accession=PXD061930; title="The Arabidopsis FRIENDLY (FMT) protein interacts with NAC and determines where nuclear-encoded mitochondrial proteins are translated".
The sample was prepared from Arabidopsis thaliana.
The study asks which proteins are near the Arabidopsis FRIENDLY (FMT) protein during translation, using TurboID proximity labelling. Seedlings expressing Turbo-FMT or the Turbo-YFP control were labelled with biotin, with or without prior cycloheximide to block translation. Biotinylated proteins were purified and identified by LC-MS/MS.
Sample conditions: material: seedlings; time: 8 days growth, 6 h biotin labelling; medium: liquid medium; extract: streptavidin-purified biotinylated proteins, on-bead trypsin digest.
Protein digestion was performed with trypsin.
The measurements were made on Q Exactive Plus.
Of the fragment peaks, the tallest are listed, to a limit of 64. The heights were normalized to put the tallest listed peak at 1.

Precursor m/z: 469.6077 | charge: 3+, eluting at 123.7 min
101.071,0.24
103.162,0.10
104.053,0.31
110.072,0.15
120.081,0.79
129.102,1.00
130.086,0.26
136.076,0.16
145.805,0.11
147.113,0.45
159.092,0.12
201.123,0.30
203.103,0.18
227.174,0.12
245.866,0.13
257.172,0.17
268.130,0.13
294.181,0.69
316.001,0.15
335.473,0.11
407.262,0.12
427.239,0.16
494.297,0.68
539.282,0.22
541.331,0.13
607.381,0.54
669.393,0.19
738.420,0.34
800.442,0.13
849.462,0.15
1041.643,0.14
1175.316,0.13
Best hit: LKEGLQMLSIFK 99%
PTMs: none
Elemental formula: C65H111N15O17S
Intensity explained: 70%
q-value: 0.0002
Identified fragments: 147.113 y1 +K | 294.181 y2 +F | 407.262 y3 +I | 494.297 y4 +S | 607.381 y5 +L | 738.420 y6 +M | 541.331 b5 | 669.393 b6 +Q | 129.102 y1-18 | 130.086 y1-17 | 201.123 LS internal | 101.071 Imm-Q | 104.053 Imm-M | 120.081 Imm-F